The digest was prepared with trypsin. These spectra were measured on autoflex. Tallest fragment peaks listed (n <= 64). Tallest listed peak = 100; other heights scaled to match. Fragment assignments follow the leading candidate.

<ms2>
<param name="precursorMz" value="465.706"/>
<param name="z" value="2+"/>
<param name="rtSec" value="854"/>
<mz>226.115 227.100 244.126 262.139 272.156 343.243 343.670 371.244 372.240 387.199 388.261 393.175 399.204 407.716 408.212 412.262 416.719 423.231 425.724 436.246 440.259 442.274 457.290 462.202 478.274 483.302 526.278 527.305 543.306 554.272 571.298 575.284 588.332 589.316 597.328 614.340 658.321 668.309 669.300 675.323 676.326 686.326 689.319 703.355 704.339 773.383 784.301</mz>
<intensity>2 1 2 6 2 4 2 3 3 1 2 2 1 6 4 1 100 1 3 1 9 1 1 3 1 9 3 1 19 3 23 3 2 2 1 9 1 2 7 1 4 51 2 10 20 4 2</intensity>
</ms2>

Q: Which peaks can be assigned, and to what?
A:
244.126	y2-H2O
262.139	y2
343.243	a3
343.670	b6-H3PO4(2+)
371.244	b3
393.175	y3
416.719	precursor-H3PO4(2+)
440.259	b4-H3PO4
462.202	y4-H3PO4
571.298	b5-H3PO4
575.284	y5-H3PO4
676.326	y6-H3PO4
686.326	b6-H3PO4
784.301	b6

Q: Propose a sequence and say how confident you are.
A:
1. RTLS[+79.9663]MDK: 0.98

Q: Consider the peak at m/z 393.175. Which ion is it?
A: The annotation at m/z 393.175 is y3, which stands for the last 3 residues (MDK), charge 1+.